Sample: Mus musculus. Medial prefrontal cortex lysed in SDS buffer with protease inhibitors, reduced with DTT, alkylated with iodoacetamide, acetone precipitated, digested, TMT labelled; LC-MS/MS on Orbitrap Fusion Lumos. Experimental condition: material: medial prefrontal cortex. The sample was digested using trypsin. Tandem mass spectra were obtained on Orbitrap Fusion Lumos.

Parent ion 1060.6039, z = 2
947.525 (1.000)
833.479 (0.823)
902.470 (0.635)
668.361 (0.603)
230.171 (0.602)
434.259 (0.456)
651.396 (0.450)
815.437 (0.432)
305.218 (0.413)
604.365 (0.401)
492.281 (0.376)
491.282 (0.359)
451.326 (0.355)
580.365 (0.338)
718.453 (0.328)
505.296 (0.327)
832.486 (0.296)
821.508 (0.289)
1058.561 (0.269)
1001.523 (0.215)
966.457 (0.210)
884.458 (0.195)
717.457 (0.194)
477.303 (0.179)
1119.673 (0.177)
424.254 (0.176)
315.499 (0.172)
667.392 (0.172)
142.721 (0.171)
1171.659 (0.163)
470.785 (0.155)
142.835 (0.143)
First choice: (tmtpro)-EAYFSVGLQGIAEK(tmtpro)
Match confidence: firm, 99%
Elemental formula: C85[13C]14H156N18[15N]4O28
Monoisotopic mass: 2119.1811 Da
Precursor error: +5.7 ppm
Cleavages seen: 11 of 13
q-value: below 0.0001
Source protein: Presequence protease, mitochondrial (Pitrm1, Q8K411)
Residues: 386-399
Protein's organism: Mus musculus
Precursor neutral mass: 2119.193 Da
Residues whose order the peaks leave open: L8-Q9, G10-I11
Assignments: 451.326 = y1, 580.365 = y2, 651.396 = y3, 821.508 = y5, 1119.673 = y8, 434.259 = b1, 505.296 = b2, 668.361 = b3, 815.437 = b4, 902.470 = b5, 1001.523 = b6, 1058.561 = b7, 884.458 = b5-H2O, 477.303 = a2, 305.218 = cleaved tag